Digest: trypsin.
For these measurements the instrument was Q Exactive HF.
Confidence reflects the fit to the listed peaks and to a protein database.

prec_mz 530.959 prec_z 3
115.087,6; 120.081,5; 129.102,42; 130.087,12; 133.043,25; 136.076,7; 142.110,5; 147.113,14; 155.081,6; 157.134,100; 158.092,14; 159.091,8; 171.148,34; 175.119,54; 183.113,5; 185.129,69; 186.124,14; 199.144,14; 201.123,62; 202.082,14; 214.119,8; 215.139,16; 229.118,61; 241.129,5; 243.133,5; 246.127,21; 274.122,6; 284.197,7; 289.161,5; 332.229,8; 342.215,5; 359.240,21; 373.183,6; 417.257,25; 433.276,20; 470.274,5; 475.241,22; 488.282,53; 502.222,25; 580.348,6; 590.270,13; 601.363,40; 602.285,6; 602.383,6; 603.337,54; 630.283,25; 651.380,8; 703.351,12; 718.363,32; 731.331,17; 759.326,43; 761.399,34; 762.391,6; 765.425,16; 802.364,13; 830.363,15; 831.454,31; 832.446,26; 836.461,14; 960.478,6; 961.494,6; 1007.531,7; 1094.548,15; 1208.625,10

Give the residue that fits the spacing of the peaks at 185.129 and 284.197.
The gap is 99.068, which matches valine (V), residue mass 99.068.

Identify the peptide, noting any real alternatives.
ALVVNSGNANAFTGKK
Confidence in the match: 0.99

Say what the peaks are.
y1 at 147.11; y3 at 332.23; y4 at 433.28; y5 at 580.35; y6 at 651.38; y7 at 765.43; y8 at 836.46; y10 at 1007.53; y11 at 1094.55; b2 at 185.13; b3 at 284.20; y1-H2O at 129.10; y1-NH3 at 130.09; a2 at 157.13; immonium F at 120.08

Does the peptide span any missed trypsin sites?
The peptide has 1, after K15.

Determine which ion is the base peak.
Assignment for m/z 157.134: a2, i.e. the first 2 residues (AL), charge 1+, minus CO.